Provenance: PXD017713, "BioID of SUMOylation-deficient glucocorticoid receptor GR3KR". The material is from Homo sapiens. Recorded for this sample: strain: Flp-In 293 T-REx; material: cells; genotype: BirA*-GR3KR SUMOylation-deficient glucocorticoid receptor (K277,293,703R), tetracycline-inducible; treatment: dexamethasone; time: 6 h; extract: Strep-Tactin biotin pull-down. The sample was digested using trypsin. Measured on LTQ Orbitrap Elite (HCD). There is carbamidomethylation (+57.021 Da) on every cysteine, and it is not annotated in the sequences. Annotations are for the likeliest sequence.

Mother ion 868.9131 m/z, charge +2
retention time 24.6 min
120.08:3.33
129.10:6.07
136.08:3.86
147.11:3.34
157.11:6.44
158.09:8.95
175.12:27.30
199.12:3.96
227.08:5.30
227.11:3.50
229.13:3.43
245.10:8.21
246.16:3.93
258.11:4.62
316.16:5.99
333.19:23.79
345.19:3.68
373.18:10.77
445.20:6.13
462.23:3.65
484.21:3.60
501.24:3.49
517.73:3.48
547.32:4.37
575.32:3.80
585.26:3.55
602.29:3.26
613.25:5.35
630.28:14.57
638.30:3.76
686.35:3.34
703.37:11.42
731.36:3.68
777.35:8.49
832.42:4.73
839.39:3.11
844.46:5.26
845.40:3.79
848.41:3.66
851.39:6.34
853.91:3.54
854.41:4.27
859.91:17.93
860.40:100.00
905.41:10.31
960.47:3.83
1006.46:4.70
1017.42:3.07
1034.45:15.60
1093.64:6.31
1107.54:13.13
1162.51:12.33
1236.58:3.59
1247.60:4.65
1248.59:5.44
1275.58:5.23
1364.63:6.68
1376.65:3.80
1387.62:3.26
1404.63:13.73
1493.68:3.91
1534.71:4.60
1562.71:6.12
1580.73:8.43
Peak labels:
mz,ion
175.12,y1 +R
246.16,y2 +A
333.19,y3 +S
462.23,y4 +E
575.32,y5 +L
703.37,y6 +Q
832.42,y7 +E
960.47,y8 +Q
1107.54,y9 +F
1236.58,y10 +E
1364.63,y11 +Q
1493.68,y12 +E
1580.73,y13 +S
373.18,b3 +RSE
501.24,b4 +Q
630.28,b5 +E
777.35,b6 +F
905.41,b7 +Q
1034.45,b8 +E
517.73,b8^2+
1162.51,b9 +Q
1275.58,b10 +L
638.30,b10^2+
1404.63,b11 +E
1562.71,b13 +SA
157.11,y1-H2O
158.09,y1-NH3
229.13,y2-NH3
316.16,y3-NH3
227.11,b2-NH3
484.21,b4-NH3
613.25,b5-NH3
1017.42,b8-NH3
1387.62,b11-NH3
345.19,a3
602.29,a5
1006.46,a8
1247.60,a10
1534.71,a13
859.91,precursor-H2O^2+
860.40,precursor-NH3^2+
258.11,EQ internal
120.08,immonium F
Rank 1: RSEQEFQEQLESAR, almost certain, 99%
Modified residues: none; Theoretical neutral mass: 1735.8125 Da; Precursor mass error: -0.5 ppm; Intensity explained: 81%; Species: Homo sapiens; Specificity: one end was not made by the enzyme; Order not fixed by the main ion series: none